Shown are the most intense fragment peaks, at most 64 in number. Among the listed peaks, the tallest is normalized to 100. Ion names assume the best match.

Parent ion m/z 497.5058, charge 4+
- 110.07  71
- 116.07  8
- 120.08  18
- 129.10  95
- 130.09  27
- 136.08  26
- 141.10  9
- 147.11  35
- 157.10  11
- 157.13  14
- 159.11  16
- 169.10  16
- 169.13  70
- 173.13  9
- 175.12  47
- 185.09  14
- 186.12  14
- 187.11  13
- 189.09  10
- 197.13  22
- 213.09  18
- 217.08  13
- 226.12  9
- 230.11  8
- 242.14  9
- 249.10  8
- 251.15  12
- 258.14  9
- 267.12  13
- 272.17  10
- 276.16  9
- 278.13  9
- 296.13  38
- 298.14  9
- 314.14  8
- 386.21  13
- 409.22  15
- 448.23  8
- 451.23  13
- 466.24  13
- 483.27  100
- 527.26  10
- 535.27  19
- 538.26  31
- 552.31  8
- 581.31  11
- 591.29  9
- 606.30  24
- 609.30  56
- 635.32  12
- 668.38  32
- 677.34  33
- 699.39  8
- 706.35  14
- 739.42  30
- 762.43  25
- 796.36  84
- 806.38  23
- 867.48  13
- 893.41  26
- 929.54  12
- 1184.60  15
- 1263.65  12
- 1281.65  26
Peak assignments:
- 175.12: y1 +R
- 386.21: y3 +PN
- 483.27: y4 +P
- 242.14: y4^2
- 668.38: y6 +GK
- 739.42: y7 +A
- 867.48: y8 +Q
- 1184.60: y11 +DTT
- 1281.65: y12 +P
- 296.13: b3 +SAH
- 409.22: b4 +L
- 538.26: b5 +E
- 609.30: b6 +A
- 706.35: b7 +P
- 466.24: y4-17
- 1263.65: y12-18
- 278.13: b3-18
- 591.29: b6-18
- 581.31: a6
- 298.14: int(EAP)
- 314.14: int(PDT)
- 451.23: int(AHLE)
- 110.07: H immonium
Sequence: SAHLEAPPDTTQAGKPPNR [99%]
Mods: none; Mass error: +1.1 ppm; Cleavages seen: 12 of 18; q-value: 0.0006; Measured neutral mass: 1985.994 Da

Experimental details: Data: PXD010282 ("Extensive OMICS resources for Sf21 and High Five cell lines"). The study covers Spodoptera frugiperda and Trichoplusia ni. Recorded for this sample: strain: Sf21; material: cells; extract: tryptic peptides, high pH reversed-phase prefractionated; method: MaxQuant Andromeda peak list, HCD FTMS. Digested with trypsin. These are deconvoluted peaks, so an ion of higher charge, the precursor included, can appear at its 1+ m/z.